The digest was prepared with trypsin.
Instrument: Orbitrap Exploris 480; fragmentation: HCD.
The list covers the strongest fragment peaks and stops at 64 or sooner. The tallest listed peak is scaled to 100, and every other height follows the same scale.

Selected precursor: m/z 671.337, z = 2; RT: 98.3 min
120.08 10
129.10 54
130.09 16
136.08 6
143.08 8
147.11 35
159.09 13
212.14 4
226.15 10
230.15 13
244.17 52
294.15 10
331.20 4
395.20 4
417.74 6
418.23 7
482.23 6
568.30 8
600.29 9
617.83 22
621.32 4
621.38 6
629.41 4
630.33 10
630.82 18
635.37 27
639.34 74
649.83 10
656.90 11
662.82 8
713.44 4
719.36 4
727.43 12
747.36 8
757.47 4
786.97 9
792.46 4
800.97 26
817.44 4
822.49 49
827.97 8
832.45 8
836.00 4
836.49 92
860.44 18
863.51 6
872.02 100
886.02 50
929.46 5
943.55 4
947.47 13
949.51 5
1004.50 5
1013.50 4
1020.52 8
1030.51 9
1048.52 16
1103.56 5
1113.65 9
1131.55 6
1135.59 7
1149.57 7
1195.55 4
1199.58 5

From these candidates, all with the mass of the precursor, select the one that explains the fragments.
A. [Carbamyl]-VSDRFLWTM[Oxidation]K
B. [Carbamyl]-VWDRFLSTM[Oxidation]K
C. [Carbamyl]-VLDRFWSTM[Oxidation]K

(B)
How many b and y ions does each candidate match? 9 for A, 13 for B and 11 for C.

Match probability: 0.90
Assigned peaks:
639.34	precursor-CH4SO++
129.10	y1-H2O
147.11	y1
860.44	b6
1048.52	b8
130.09	y1-NH3
230.15	y2-CH4SO
159.09	imm W
947.47	b7
120.08	imm F
294.15	y2
1030.51	b8-H2O
600.29	b4
832.45	a6
662.82	precursor-NH3++
1020.52	a8
747.36	b5
143.08	b1
1135.59	y9-CH4SO
418.23	y4-CH4SO
482.23	y4
929.46	b7-H2O
1199.58	y9
949.51	y8-CH4SO
1013.50	y8
331.20	y3-CH4SO
1195.55	b9
719.36	a5
395.20	y3